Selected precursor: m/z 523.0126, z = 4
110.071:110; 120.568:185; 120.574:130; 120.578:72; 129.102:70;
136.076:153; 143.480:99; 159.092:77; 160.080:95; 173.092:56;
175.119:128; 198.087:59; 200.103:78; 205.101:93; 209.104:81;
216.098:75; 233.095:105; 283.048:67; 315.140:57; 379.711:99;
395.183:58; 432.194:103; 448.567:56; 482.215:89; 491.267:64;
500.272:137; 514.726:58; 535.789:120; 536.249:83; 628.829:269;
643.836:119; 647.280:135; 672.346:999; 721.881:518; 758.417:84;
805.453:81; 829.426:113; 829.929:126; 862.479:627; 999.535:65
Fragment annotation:
m/z 110.071: imm. H
m/z 136.076: imm. Y
m/z 159.092: imm. W
m/z 173.092: internal-TA
m/z 175.119: y1
m/z 198.087: internal-QS-H2O
m/z 200.103: internal-AQ
m/z 205.101: a2
m/z 209.104: internal-AH
m/z 216.098: internal-QS
m/z 233.095: b2
m/z 395.183: internal-WAH
m/z 432.194: b4
m/z 448.567: y10^3
m/z 482.215: internal-SWAH
m/z 491.267: y7-H2O^2
m/z 500.272: y7^2
m/z 535.789: y8^2
m/z 628.829: y9^2
m/z 647.280: b6
m/z 672.346: y10^2
m/z 721.881: y11^2
m/z 829.426: y13^2
m/z 829.929: y13^2 isotope
m/z 862.479: y6
m/z 999.535: y7
Top hit: MTAQSQVSWAHPEYIK[+57.0215]R
Probability: 0.50
Runners-up: MTAQSQVSWAHPE[+57.0215]YIKR, probability 0.15; MTAQSQVSWAH[+57.0215]PEYIKR, probability 0.05
Neutral mass: 2088.021 Da

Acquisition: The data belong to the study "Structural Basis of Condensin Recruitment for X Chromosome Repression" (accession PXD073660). Sample source (organism): Caenorhabditis elegans. Recorded for this sample: treatment: BS3 cross-linking; dose: 0.5 mM BS3; extract: in-gel trypsin digest of cross-linked bands. Digestion enzyme: trypsin. Run on Orbitrap Ascend.